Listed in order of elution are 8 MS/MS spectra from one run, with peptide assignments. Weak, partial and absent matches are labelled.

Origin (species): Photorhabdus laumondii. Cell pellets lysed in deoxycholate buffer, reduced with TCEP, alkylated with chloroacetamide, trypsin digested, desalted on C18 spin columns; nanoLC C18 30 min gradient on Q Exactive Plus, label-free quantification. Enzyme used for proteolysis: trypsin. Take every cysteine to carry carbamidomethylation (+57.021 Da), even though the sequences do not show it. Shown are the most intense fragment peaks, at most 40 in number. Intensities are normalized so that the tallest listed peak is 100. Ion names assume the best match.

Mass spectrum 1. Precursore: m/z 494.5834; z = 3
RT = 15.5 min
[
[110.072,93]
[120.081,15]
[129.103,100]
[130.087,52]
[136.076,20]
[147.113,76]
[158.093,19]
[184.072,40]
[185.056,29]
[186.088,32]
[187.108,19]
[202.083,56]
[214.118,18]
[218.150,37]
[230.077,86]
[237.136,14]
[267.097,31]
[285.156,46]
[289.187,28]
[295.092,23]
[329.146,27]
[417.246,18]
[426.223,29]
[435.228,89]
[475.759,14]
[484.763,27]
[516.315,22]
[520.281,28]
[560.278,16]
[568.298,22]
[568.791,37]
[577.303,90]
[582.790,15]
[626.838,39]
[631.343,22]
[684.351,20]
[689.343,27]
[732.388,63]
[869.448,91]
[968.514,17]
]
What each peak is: none made
Possible peptides: no confident match
Precursor neutral mass: 1480.728 Da

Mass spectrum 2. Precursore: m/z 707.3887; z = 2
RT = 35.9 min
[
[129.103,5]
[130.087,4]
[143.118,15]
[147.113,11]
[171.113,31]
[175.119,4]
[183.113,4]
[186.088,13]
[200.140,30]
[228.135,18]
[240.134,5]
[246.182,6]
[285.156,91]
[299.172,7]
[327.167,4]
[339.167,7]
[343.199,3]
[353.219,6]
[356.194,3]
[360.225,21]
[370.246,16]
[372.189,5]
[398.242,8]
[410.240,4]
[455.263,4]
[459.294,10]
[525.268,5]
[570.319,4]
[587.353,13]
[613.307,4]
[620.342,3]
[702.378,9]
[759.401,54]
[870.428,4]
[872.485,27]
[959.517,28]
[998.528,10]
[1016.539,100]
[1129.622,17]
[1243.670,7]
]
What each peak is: {"147.113": "y1", "246.182": "y2", "360.225": "y3", "459.294": "y4", "587.353": "y5", "702.378": "y6", "759.401": "y7", "872.485": "y8", "959.517": "y9", "1016.539": "y10", "1129.622": "y11", "1243.670": "y12", "171.113": "b2", "285.156": "b3", "398.242": "b4", "455.263": "b5", "129.103": "y1-H2O", "130.087": "y1-NH3", "343.199": "y3-NH3", "570.319": "y5-NH3", "998.528": "y10-H2O", "525.268": "b6-NH3", "143.118": "a2", "370.246": "a4", "186.088": "int(AN)", "200.140": "int(NL-CO)", "228.135": "int(NL)", "299.172": "int(ANL)", "356.194": "int(ANLG)", "372.189": "int(NLGS)"}
Possible peptides:
1. VANLGSLGDQVNVK: probable, 90%
Chemical formula: C60H104N18O21; Precursor mass error: +0.4 ppm; Precursor neutral mass: 1412.763 Da

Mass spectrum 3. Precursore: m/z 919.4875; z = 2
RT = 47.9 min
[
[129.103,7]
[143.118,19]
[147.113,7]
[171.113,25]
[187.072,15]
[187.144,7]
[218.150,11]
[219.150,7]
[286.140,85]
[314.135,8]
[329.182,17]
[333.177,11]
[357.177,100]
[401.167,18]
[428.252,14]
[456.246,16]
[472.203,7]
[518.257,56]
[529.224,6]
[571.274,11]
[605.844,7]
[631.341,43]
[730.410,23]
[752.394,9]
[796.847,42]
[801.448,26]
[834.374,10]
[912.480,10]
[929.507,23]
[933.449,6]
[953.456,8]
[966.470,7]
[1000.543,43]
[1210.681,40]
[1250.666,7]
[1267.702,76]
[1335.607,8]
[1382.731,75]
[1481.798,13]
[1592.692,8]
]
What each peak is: none made
Possible peptides: unknown
Precursor neutral mass: 1836.960 Da

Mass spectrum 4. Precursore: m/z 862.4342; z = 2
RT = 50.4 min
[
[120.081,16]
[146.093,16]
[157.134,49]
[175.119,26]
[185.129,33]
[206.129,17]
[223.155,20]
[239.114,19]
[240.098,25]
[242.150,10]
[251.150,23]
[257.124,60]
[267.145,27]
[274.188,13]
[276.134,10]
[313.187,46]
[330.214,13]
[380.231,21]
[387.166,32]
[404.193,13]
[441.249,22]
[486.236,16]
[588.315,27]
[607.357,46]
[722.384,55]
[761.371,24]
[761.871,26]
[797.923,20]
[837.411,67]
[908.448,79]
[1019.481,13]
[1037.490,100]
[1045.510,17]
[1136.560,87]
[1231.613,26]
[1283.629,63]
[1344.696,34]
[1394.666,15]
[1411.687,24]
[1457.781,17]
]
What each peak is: none made
Possible peptides: unidentified
Precursor neutral mass: 1722.854 Da

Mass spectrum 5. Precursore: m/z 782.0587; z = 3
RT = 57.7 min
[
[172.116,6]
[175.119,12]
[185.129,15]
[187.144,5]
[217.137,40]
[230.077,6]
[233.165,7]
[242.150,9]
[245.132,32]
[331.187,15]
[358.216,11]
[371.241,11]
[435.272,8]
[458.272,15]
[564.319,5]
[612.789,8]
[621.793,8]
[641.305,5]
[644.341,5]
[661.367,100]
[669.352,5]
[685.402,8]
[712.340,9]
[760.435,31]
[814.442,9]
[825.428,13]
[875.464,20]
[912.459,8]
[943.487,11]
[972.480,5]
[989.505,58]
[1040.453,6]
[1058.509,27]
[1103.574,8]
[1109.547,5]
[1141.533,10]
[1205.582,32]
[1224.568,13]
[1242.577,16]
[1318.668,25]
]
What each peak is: none made
Possible peptides: unknown
Precursor neutral mass: 2343.154 Da
Part of the spectrum fits: MILFDEENLSPVR [z=2] - y1 175.119, b2 245.132, b3 358.216, y3 371.241, y4 458.272, y6 685.402, y7 814.442, y8 943.487, y9 1058.509, y10 1205.582, y11 1318.668

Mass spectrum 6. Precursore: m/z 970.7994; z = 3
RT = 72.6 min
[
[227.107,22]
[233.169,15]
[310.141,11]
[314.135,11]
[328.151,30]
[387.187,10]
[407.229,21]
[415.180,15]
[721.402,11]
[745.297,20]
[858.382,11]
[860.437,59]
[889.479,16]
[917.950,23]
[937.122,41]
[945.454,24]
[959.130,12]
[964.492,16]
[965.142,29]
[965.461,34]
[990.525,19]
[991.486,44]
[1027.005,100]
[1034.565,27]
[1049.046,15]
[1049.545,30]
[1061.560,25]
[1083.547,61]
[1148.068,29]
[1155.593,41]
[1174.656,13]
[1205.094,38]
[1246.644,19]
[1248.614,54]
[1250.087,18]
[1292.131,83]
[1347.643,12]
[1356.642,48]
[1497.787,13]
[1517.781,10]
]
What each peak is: {"721.402": "y7", "1034.565": "y10", "1246.644": "y12", "860.437": "y15^2", "917.950": "y16^2", "991.486": "y17^2", "1027.005": "y18^2", "1083.547": "y19^2", "1148.068": "y20^2", "1205.094": "y21^2", "1248.614": "y22^2", "1292.131": "y23^2", "1356.642": "y24^2", "937.122": "y25^3", "328.151": "b3", "415.180": "b4", "745.297": "b7", "858.382": "b8", "1347.643": "y24-H2O^2", "310.141": "b3-H2O", "387.187": "a4", "227.107": "int(PE)", "314.135": "int(PES)"}
Possible peptides:
1. TPESSNEIAFDWMRPDLAEAAFSGIR: confident, 99%
Chemical formula: C128H192N34O42S; Precursor mass error: +3.8 ppm; Source protein: NAD(P)H-binding protein (GPY51_03960, A0A6L9JNQ2); Organism: Photorhabdus laumondii; Precursor neutral mass: 2909.376 Da

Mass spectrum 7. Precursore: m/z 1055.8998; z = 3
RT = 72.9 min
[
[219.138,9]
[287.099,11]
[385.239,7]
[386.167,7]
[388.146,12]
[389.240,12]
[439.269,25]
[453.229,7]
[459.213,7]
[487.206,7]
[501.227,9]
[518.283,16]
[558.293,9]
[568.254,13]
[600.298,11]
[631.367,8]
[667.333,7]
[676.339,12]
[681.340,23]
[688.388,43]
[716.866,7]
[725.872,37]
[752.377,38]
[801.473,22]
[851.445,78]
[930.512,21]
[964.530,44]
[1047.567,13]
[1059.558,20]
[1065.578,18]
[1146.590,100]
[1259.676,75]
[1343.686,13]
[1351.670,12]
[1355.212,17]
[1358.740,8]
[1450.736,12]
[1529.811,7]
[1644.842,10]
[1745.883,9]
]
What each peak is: none made
Possible peptides: no reliable match
Precursor neutral mass: 3164.678 Da

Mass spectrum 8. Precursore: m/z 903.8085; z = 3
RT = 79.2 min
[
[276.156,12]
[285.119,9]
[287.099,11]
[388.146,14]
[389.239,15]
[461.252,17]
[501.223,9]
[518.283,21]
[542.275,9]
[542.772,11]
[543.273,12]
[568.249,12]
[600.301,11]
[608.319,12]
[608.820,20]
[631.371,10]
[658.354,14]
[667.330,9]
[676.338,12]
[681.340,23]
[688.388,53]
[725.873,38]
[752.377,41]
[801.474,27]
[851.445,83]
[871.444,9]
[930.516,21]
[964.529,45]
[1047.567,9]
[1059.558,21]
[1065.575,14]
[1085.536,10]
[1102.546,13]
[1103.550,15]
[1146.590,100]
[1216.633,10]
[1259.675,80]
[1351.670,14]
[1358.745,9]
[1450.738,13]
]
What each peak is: none made
Possible peptides: not identified
Precursor neutral mass: 2708.404 Da